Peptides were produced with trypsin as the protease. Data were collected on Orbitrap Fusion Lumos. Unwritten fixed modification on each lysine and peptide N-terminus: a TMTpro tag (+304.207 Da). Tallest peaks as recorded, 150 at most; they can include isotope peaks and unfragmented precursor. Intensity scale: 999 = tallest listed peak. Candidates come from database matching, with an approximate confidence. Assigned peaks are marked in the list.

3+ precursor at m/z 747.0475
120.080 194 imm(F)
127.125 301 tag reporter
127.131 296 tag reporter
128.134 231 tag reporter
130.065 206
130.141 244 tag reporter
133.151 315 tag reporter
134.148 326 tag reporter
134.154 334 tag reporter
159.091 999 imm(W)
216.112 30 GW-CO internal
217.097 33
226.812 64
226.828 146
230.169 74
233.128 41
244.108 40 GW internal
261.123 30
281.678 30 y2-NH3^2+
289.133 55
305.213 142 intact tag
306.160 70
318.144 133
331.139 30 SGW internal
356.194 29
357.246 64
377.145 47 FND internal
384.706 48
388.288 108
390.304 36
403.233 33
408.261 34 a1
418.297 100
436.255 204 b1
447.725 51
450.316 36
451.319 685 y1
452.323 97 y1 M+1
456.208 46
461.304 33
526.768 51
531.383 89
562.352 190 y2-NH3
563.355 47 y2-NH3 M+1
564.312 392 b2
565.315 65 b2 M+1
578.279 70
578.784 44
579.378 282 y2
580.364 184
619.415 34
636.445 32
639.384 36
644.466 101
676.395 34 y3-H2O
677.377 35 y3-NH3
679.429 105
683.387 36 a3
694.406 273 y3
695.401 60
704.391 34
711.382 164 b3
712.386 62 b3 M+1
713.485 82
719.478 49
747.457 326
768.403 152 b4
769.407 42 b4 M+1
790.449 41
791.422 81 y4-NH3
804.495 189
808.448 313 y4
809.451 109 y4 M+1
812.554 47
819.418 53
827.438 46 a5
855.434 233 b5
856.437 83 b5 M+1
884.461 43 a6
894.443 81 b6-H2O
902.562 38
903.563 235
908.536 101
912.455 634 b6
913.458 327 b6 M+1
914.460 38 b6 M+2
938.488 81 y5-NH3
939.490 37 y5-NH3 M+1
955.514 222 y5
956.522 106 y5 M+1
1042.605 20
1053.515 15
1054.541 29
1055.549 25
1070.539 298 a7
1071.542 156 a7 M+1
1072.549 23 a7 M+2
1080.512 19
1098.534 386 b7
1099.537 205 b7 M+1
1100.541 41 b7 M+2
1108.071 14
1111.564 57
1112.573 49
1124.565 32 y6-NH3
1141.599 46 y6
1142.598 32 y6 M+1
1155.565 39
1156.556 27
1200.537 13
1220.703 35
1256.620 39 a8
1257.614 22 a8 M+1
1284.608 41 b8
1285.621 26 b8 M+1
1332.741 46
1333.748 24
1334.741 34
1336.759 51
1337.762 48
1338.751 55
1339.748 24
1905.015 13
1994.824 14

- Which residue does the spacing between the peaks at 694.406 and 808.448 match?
  Observed 114.042, residue mass 114.043, matched to asparagine (N).

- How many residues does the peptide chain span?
  13 amino acid residues.

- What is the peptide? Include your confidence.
  MQFGSGWWFNDQK (prob. 0.99)